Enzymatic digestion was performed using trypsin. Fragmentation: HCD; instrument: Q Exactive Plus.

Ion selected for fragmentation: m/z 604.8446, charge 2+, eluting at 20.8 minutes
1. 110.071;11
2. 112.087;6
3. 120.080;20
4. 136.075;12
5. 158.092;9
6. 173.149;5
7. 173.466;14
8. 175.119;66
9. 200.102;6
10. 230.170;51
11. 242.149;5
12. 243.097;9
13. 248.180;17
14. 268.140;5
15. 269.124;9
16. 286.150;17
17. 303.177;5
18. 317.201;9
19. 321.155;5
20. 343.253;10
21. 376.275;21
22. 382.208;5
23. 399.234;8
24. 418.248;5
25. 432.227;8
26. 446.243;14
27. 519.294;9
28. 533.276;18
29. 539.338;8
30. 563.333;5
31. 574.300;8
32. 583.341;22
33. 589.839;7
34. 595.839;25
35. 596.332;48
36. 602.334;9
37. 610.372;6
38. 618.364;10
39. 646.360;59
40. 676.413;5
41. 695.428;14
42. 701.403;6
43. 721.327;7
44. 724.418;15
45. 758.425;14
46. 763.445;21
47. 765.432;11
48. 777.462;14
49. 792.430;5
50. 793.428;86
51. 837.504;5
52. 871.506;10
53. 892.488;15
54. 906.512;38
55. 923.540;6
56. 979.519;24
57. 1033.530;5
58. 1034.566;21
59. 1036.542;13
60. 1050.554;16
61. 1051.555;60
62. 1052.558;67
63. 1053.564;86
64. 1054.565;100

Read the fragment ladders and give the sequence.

The neutral mass calculated from the precursor m/z 604.8446 and charge 2+ is 1207.675 Da.

y-ion series, C-terminus onward, starting at 19.018 (water plus a proton):
y1 175.119: +156.101 = R
y2 303.177: +128.058 = Q
y4 563.333: +260.156 = a mass that would fit F + L/I
y5 676.413: +113.080 = L/I
y6 763.445: +87.032 = S
y7 892.488: +129.043 = E
Gap from the last y ion to MH+: 316.19 = S with the terminal +229.16

b series, N-terminal end first, starting from the mass of a proton (1.007):
b1 317.201: +316.194 = S with the terminal +229.16
b2 446.243: +129.042 = E
b3 533.276: +87.033 = S
b4 646.360: +113.084 = L/I
b5 793.428: +147.068 = F
b6 906.512: +113.084 = L/I
b7 1034.566: +128.054 = Q
How far from the last b ion to MH+ minus water? 156.11 = R

Peptide matched to the spectrum: (tmt)-SESLFLQR, computed mass 1207.676 Da. The steps do not tell L from I, so the letters chosen there are not shown by the ladders.

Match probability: 99%
Marked peaks: 112.087 -> imm(R-NH3), 120.080 -> imm(F), 158.092 -> y1-NH3, 175.119 -> y1, 230.170 -> intact tag, 286.150 -> y2-NH3, 303.177 -> y2, 317.201 -> b1, 399.234 -> y3-NH3, 418.248 -> a2, 446.243 -> b2, 533.276 -> b3, 563.333 -> y4, 595.839 -> precursor-H2O^2+, 596.332 -> precursor-NH3^2+, 618.364 -> a4, 646.360 -> b4, 676.413 -> y5, 763.445 -> y6, 765.432 -> a5, 793.428 -> b5, 892.488 -> y7, 906.512 -> b6, 1034.566 -> b7